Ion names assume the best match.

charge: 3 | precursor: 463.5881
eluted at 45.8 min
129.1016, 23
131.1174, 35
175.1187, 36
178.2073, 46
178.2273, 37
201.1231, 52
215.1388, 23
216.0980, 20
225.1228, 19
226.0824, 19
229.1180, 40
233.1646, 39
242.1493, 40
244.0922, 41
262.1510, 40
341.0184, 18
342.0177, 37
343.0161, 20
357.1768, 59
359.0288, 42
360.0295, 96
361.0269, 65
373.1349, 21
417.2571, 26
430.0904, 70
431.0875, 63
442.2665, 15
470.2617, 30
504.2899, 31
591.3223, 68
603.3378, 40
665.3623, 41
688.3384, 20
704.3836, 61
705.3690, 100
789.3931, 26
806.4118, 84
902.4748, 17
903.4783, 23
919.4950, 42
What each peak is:
mz,ion
175.1187,y1
262.1510,y2
504.2899,y3
591.3223,y4
705.3690,y5
806.4118,y6
919.4950,y7
242.1493,b2
357.1768,b3
470.2617,b4
688.3384,y5-NH3
789.3931,y6-NH3
902.4748,y7-NH3
225.1228,b2-NH3
442.2665,a4
Interpretation: LQDILTNSK[+114.0429]SR, confident, 99%
PTMs: a diglycine remnant of ubiquitin on K9
Monoisotopic mass: 1387.7419 Da
Precursor mass error: +0.4 ppm
Explained intensity: 39%
Backbone bonds with an ion: 9 of 10
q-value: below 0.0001
Organism: Homo sapiens
Order not shown by the fragments: L1-Q2

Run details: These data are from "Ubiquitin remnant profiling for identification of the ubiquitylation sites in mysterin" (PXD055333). The biological material was derived from Homo sapiens. Recorded for this sample: strain: HEK293T; material: cells; genotype: mysterin RZ finger mutant (H4509A) overexpression; extract: K-ε-GG ubiquitin remnant peptide enrichment. Proteins were proteolysed with trypsin. Peptides were fragmented with HCD and the spectra were recorded on Orbitrap Fusion Lumos.